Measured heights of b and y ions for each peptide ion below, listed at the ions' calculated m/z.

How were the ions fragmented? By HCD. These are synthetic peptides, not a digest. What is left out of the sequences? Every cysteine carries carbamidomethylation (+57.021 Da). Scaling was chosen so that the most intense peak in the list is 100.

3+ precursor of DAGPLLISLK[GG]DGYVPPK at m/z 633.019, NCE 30
#1 [147.1128,6] (y1+)
#2 [171.1128,1] (y3++)
#3 [187.0713,23] (b2+)
#4 [244.0928,6] (b3+)
#5 [244.1656,15] (y2+)
#6 [341.2183,100] (y3+)
#7 [440.2867,7] (y4+)
#8 [454.2296,4] (b5+)
#9 [509.2718,6] (y8++)
#10 [565.8138,5] (y9++)
#11 [567.3137,6] (b6+)
#12 [603.3501,2] (y5+)
#13 [609.3299,10] (y10++)
#14 [660.3715,10] (y6+)
#15 [665.8719,10] (y11++)
#16 [722.4139,7] (y12++)
#17 [775.3985,20] (y7+)
#18 [778.9560,2] (y13++)
#19 [827.4824,8] (y14++)
#20 [855.9931,9] (y15++)
#21 [1017.5364,9] (y8+)
#22 [1130.6205,5] (y9+)
#23 [1217.6525,15] (y10+)
#24 [1330.7366,5] (y11+)

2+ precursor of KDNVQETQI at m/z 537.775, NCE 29
#1 [132.1019,68] (y1+)
#2 [244.1292,15] (b2+)
#3 [260.1605,33] (y2+)
#4 [293.1532,6] (b5++)
#5 [357.6745,18] (b6++)
#6 [358.1721,17] (b3+)
#7 [361.2082,16] (y3+)
#8 [408.1983,25] (b7++)
#9 [457.2405,54] (b4+)
#10 [472.2276,6] (b8++)
#11 [490.2508,5] (y4+)
#12 [585.2991,61] (b5+)
#13 [618.3093,9] (y5+)
#14 [714.3417,100] (b6+)
#15 [815.3893,70] (b7+)
#16 [943.4479,98] (b8+)

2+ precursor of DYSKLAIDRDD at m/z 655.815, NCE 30
#1 [279.0975,21] (b2+)
#2 [366.1296,11] (b3+)
#3 [405.1729,14] (y3+)
#4 [473.2536,23] (y8++)
#5 [494.2245,9] (b4+)
#6 [516.7697,33] (y9++)
#7 [520.1998,18] (y4+)
#8 [531.7825,6] (b9++)
#9 [589.2960,27] (b10++)
#10 [598.3013,33] (y10++)
#11 [607.3086,21] (b5+)
#12 [633.2839,31] (y5+)
#13 [678.3457,10] (b6+)
#14 [704.3210,100] (y6+)
#15 [791.4298,4] (b7+)
#16 [817.4050,94] (y7+)
#17 [906.4567,3] (b8+)
#18 [945.5000,16] (y8+)
#19 [1032.5320,23] (y9+)

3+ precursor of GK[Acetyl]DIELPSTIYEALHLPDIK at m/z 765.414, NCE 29
#1 [147.1128,8] (y1+)
#2 [228.1343,55] (b2+)
#3 [260.1969,31] (y2+)
#4 [343.1612,74] (b3+)
#5 [375.2238,2] (y3+)
#6 [456.2453,9] (b4+)
#7 [472.2766,36] (y4+)
#8 [585.2878,7] (b5+)
#9 [698.3719,8] (b6+)
#10 [706.8928,2] (y12++)
#11 [722.4196,11] (y6+)
#12 [750.4089,4] (y13++)
#13 [798.9352,100] (y14++)
#14 [835.5036,6] (y7+)
#15 [855.4772,34] (y15++)
#16 [906.5407,9] (y8+)
#17 [911.9829,2] (b16++)
#18 [919.9985,15] (y16++)
#19 [976.5406,7] (y17++)
#20 [1034.0541,16] (y18++)
#21 [1035.5834,11] (y9+)
#22 [1198.6466,28] (y10+)
#23 [1311.7307,7] (y11+)
#24 [1412.7784,2] (y12+)
#25 [1499.8104,4] (y13+)
#26 [1596.8632,20] (y14+)